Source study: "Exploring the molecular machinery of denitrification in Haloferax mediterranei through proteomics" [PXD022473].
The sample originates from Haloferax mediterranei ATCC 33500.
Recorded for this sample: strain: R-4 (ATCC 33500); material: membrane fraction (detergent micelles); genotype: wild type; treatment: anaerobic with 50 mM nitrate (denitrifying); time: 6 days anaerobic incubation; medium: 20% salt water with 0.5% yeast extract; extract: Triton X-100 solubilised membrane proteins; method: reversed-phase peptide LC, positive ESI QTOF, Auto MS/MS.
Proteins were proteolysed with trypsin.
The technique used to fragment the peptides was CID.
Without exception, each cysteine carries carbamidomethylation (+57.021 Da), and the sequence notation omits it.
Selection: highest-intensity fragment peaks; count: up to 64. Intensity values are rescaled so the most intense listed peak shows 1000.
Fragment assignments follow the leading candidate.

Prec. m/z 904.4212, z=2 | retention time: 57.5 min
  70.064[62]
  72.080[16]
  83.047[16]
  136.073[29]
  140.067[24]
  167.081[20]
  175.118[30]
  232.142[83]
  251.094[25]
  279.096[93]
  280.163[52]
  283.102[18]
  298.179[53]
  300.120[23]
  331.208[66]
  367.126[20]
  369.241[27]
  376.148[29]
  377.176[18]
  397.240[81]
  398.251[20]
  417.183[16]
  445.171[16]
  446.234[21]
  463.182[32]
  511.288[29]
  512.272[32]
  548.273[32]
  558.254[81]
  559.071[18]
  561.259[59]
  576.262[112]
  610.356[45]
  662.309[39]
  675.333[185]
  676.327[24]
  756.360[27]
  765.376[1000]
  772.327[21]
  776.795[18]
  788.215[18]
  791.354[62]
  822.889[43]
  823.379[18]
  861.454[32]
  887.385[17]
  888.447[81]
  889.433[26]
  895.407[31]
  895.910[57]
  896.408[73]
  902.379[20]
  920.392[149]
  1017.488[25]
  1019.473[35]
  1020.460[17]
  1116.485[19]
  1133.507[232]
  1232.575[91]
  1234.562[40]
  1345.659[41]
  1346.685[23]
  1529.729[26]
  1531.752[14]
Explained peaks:
  175.118 y1
  232.142 y2
  331.208 y3
  446.234 y4
  561.259 y5
  662.309 y6
  791.354 y7
  920.392 y8
  1019.473 y9
  1133.507 y10
  1232.575 y11
  1345.659 y12
  1529.729 y14
  765.376 y14^2
  822.889 y15^2
  279.096 b2
  376.148 b3
  463.182 b4
  576.262 b5
  675.333 b6
  888.447 b8
  1017.488 b9
  902.379 y8-18
  1116.485 y10-17
  756.360 y14-18^2
  445.171 b4-18
  558.254 b5-18
  548.273 a5
  895.407 p-18^2
  895.910 p-17^2
  300.120 internal DPS
  511.288 internal PSLVN
  610.356 internal PSLVNV
  70.064 imm P
  72.080 imm V
  136.073 imm Y
  896.408 p-17^2 iso1
Proposed sequence: YDPSLVNVEETDDVGR
Match confidence: firm, 99%
Other candidates: none close
Calculated monoisotopic mass: 1806.8272 Da
Precursor mass error: +0.4 ppm
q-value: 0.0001
From protein: ABC transporter substrate-binding protein (dppA, I3R0P6)
Measured neutral mass: 1806.828 Da
Order taken from the database: none